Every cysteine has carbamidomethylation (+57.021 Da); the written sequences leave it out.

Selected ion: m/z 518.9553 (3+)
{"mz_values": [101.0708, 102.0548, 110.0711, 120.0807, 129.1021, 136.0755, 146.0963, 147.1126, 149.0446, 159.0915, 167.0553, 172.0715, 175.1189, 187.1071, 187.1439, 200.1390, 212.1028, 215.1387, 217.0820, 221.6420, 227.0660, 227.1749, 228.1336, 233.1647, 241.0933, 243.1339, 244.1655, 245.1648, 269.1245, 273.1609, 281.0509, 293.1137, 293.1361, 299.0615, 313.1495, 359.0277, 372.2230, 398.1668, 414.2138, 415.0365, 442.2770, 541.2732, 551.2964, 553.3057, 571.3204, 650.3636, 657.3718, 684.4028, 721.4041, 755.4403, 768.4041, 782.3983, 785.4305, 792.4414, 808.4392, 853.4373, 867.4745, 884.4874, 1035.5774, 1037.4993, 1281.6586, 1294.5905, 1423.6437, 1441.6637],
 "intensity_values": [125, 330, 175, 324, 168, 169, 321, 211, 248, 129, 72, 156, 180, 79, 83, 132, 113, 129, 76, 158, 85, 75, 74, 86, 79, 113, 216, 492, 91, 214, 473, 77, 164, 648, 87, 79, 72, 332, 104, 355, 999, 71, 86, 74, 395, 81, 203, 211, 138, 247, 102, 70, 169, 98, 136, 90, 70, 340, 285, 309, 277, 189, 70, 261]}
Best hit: GNSVVTIEALEPVAR, probability 99%
Modified residues: none | Monoisotopic mass: 1553.8413 Da | Precursor mass error: +1.8 ppm | Matched intensity: 27% | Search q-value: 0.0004
Identified fragments: 102.0548 -> immonium E | 172.0715 -> b2+ | 175.1189 -> y1+ | 221.6420 -> y4++ | 241.0933 -> b3-H2O+ | 442.2770 -> y4+ | 553.3057 -> y5-H2O+ | 571.3204 -> y5+ | 684.4028 -> y6+ | 755.4403 -> y7+ | 782.3983 -> b8-H2O+ | 853.4373 -> b9-H2O+ | 884.4874 -> y8+

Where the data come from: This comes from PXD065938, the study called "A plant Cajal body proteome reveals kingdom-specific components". Organism of origin: Nicotiana benthamiana. The sample: material: leaf nuclear fractions and isolated Cajal bodies; extract: fluorescence-activated sorted nuclei and particles, crosslink reversed; method: label-free, Orbitrap Exploris 480, top20 HCD; pooled peak list. Digestion enzyme: trypsin. Processing: isotope clusters collapsed and converted to charge 1; other peaks left as measured.